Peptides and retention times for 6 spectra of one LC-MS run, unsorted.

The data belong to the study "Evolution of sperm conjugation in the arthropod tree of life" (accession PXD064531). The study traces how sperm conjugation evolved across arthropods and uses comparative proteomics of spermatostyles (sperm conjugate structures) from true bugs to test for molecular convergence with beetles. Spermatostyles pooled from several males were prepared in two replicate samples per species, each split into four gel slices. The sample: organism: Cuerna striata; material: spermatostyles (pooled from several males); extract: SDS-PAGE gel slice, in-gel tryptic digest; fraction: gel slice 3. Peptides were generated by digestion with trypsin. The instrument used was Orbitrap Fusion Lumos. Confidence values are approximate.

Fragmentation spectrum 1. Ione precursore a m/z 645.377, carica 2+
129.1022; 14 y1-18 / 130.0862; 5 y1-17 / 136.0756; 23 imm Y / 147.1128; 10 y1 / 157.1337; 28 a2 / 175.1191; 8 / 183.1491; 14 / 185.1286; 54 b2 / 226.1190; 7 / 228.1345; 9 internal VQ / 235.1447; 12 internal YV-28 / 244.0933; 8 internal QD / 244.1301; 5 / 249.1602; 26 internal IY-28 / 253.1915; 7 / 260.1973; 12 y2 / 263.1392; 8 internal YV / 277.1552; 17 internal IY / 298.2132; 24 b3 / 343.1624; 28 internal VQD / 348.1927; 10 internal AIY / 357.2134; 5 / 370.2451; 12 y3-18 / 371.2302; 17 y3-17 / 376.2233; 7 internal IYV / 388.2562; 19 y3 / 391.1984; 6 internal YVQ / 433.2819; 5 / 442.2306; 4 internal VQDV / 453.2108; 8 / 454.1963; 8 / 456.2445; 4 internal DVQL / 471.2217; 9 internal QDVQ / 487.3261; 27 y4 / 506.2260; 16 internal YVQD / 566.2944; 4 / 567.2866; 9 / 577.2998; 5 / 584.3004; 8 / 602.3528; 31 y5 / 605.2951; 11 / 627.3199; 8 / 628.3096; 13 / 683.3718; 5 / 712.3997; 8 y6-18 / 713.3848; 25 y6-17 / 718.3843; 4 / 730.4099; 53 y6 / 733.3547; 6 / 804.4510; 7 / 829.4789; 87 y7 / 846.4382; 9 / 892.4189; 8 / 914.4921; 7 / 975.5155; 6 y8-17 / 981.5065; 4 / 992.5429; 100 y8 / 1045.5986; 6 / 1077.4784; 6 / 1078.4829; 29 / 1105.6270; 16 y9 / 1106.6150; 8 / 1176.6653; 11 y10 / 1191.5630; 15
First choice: LAIYVQDVQLK (prob. 99%)
Elution time: 79.6 minutes

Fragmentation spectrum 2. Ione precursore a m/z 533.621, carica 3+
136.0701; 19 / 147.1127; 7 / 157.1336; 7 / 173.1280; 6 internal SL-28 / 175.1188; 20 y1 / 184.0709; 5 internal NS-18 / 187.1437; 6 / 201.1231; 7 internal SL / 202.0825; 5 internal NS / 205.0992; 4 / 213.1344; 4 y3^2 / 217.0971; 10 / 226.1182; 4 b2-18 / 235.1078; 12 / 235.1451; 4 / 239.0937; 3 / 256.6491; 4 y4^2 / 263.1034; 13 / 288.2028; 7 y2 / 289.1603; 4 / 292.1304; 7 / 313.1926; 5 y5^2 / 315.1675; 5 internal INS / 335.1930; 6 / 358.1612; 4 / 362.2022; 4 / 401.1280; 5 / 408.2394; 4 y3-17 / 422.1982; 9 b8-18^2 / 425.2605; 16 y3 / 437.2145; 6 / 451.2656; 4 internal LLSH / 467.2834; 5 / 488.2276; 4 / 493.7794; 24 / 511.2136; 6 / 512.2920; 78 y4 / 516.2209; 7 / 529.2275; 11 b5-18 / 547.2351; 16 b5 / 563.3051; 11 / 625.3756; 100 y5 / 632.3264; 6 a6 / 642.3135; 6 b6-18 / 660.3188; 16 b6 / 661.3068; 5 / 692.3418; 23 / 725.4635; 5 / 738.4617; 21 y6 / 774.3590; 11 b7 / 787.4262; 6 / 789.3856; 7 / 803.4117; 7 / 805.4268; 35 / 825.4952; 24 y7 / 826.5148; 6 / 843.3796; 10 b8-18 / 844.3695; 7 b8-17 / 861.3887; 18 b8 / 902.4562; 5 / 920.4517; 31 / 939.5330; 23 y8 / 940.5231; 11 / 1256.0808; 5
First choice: KDDSTINSLLSHLR (prob. 99%)
Probably co-isolated: FDLEDLTSK (2+), giving y1 147.1127, b2 263.1034, y3 335.1930, y5 563.3051, y6 692.3418, y7 805.4268, y8 920.4517
Elution time: 83.3 minutes

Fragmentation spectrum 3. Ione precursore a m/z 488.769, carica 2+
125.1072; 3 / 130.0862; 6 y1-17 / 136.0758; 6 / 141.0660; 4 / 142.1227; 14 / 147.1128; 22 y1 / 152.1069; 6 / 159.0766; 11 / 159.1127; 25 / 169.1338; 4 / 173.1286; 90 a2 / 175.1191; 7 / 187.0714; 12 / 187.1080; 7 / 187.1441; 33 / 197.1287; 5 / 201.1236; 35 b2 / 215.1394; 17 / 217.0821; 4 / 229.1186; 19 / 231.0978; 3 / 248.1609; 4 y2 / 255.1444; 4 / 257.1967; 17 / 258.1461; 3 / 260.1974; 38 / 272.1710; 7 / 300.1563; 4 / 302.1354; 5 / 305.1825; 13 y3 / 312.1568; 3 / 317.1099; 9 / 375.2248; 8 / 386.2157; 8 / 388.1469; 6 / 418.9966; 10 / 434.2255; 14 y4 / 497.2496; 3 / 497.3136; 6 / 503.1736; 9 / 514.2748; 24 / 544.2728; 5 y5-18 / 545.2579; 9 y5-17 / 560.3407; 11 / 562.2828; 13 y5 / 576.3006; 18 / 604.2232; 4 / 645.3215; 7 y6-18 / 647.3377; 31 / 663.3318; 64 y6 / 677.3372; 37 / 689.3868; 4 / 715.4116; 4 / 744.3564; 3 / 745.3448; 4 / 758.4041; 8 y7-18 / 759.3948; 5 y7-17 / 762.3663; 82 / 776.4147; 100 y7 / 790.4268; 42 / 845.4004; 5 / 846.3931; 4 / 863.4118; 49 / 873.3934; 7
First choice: SIITQEGTK (prob. 99%)
Elution time: 37.7 minutes

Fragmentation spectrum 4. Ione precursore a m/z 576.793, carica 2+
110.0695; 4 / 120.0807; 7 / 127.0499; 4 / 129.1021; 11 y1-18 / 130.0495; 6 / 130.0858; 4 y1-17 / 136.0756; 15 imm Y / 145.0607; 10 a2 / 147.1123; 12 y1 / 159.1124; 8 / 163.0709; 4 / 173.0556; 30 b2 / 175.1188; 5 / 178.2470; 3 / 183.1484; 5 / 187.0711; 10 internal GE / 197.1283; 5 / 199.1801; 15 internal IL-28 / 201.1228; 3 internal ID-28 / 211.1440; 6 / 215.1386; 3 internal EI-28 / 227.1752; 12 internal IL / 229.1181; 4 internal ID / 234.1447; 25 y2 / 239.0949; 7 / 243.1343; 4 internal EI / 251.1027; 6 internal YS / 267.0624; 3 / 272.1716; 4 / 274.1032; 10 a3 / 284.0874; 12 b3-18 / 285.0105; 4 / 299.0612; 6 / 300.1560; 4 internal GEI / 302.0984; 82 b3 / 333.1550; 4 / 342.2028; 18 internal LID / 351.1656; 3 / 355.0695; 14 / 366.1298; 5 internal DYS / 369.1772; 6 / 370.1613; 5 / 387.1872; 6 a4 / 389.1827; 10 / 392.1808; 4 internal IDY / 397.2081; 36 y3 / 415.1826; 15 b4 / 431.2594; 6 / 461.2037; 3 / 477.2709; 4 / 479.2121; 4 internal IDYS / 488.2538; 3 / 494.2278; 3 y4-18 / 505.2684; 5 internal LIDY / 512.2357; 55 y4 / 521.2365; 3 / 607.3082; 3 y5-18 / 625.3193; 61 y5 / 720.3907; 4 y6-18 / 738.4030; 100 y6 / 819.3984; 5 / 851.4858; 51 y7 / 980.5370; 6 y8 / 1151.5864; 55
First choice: DGEILIDYSK (prob. 99%)
Elution time: 72.7 minutes

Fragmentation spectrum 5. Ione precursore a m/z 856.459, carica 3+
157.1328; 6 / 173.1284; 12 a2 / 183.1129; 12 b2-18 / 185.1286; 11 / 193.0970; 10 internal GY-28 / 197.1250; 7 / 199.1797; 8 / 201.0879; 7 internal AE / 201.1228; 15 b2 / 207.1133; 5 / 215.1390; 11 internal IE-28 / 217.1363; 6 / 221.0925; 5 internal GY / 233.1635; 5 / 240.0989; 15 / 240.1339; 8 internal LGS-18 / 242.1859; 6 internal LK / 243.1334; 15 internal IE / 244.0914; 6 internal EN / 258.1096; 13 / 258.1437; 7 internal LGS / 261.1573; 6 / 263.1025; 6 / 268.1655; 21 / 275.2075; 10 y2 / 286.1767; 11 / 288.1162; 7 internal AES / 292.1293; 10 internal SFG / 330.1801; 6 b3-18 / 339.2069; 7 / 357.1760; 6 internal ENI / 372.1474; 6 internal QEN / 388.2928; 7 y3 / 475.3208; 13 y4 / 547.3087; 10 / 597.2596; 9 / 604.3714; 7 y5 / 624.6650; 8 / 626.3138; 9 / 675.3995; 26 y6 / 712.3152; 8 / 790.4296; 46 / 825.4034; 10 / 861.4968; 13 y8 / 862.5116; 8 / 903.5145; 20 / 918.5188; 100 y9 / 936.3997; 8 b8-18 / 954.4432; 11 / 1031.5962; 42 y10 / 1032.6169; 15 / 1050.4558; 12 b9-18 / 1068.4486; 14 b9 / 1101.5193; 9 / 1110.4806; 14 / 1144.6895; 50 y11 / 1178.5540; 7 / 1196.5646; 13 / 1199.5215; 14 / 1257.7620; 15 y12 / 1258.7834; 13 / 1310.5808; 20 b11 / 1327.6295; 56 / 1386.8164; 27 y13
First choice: LSFGYEQENIELLLGSVAESLKK (prob. 99%)
Elution time: 111.9 minutes

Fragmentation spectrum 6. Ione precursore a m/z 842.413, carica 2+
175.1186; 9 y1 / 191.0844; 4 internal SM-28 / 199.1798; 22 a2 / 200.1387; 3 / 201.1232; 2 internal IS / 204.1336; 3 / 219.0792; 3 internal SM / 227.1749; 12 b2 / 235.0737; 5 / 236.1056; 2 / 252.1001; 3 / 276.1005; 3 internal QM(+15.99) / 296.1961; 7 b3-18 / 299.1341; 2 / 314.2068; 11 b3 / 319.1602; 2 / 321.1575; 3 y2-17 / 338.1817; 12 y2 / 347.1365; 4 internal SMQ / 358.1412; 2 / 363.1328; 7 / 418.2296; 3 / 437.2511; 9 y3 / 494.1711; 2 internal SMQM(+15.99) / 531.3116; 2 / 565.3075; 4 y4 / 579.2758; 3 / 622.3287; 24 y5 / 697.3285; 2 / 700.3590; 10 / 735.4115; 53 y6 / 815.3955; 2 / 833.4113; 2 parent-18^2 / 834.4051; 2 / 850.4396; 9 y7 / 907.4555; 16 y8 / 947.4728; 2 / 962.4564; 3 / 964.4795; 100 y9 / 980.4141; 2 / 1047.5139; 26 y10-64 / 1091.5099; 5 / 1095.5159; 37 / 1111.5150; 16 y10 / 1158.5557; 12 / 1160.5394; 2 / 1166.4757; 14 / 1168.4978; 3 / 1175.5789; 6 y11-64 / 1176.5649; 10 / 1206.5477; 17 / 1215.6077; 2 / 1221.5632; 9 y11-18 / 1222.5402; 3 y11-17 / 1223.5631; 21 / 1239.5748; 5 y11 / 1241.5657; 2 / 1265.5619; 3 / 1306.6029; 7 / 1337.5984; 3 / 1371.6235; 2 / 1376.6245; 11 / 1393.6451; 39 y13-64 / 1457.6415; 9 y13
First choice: LISMQM(+15.99)GGDLGQVYR (prob. 90%); else LISM(+15.99)QMGGDLGQVYR (prob. 5%)
Positional isomers that this scan does not fully resolve.
Elution time: 85.2 minutes